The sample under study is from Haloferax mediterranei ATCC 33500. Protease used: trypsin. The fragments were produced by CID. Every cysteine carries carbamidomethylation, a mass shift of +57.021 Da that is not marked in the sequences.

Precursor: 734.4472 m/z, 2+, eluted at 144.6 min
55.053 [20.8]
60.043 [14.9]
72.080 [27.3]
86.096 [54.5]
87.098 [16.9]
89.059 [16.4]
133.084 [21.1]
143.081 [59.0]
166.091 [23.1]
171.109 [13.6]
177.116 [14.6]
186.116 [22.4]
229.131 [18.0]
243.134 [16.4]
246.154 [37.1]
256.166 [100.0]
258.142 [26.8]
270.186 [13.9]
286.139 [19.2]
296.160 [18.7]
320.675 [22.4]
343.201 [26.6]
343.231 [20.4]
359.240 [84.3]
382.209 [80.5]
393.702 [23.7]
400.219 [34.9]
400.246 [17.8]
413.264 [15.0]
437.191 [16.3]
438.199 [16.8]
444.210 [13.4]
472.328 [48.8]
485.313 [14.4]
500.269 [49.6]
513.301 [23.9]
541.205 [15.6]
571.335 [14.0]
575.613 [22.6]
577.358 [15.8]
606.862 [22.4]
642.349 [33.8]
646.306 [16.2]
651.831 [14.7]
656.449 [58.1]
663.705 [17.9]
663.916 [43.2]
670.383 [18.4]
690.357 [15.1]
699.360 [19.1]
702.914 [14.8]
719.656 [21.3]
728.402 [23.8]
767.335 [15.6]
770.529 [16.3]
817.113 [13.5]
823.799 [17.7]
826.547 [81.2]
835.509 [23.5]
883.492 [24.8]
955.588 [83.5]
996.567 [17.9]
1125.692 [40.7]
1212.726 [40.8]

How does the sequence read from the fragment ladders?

Precursor record: m/z 734.4472 | charge 2+ | neutral mass 1466.880 Da.

y series (read from the C-terminus; start 19.018, water plus a proton):
y2 246.154: +227.136 = possibly A + R, or L/I + N, or Q + V (order not shown)
y3 359.240: +113.086 = L/I
y4 472.328: +113.088 = L/I
y6 656.449: +184.121 = possibly A + L/I (order not shown)
y8 826.547: +170.098 = possibly A + V, or G + L/I (order not shown)
y9 955.588: +129.041 = E
y11 1125.692: +170.104 = possibly A + V, or G + L/I (order not shown)
y12 1212.726: +87.034 = S
MH+ - last y ion: 255.16 = possibly R + V (order not shown)

The b-ion series, read from the N-terminus, with a start of 1.007 (one proton):
b? 143.081: +142.074 = perhaps A + A
b? 256.166: +113.085 = L/I
b? 343.201: +87.035 = S
b? 400.219: +57.018 = G
b? 513.301: +113.082 = L/I
b? 642.349: +129.048 = E
b? 699.360: +57.011 = G
b? 883.492: +184.132 = possibly A + L/I (order not shown)
b? 996.567: +113.075 = L/I

From b 699.360, y 656.449 and the neutral mass: 113.09 = L/I
From b 883.492, y 656.449 and the neutral mass: 71.05 = A

These singly charged ions give only part of the sequence: [142.074 Da]LSGLEGLALLL[227.136 Da]. L stands for leucine or isoleucine, which have the same mass.

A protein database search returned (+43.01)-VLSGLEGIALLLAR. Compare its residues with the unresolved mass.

(+43.01)-V accounts for the 142.074 gap (calc. 142.074).
AR accounts for the 227.136 gap (calc. 227.138).
The whole peptide comes to 1466.882 Da, against 1466.880 measured.

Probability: 90%
Peak assignments:
immonium V: 72.080
immonium L/I: 86.096
b1: 143.081
y2-NH3: 229.131
internal-LE: 243.134
y2: 246.154
b2: 256.166
internal-LSG: 258.142
b3: 343.201
y3: 359.240
b4-H2O: 382.209
b4: 400.219
y4: 472.328
b5: 513.301
y12^2: 606.862
b6: 642.349
y6: 656.449
b7: 699.360
y8: 826.547
b9: 883.492
y9: 955.588
b10: 996.567
y11: 1125.692
y12: 1212.726